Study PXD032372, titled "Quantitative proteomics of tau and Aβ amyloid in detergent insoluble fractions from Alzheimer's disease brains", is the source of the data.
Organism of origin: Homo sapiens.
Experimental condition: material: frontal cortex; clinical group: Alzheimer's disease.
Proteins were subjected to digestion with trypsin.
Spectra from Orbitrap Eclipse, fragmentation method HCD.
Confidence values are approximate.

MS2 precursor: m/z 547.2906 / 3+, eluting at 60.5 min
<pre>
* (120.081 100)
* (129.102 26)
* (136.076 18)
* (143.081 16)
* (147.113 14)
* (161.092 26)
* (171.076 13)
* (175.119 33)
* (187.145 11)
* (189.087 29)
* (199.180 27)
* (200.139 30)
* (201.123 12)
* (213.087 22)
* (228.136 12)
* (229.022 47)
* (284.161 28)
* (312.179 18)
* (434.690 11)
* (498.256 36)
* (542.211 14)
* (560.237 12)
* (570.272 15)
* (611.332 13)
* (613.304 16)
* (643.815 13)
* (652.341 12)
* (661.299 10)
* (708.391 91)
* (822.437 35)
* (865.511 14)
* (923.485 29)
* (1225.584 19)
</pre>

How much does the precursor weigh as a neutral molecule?
By the relation M = (m/z − 1.00728) × 3, M is 1638.850 Da.

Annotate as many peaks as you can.
m/z 161.092: a2
m/z 171.076: b2-H2O
m/z 175.119: y1
m/z 189.087: b2
m/z 201.123: int(IS)
m/z 284.161: b3-H2O
m/z 312.179: y2
m/z 498.256: y3
m/z 611.332: y4
m/z 613.304: y10^2
m/z 708.391: y5
m/z 822.437: y6
m/z 923.485: y7

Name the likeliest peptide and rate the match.
STIISNTTNPIWHR (0.99)

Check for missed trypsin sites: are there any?
None.

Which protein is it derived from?
E3 ubiquitin-protein ligase HECW2 (HECW2, Q9P2P5), residues 233 to 246.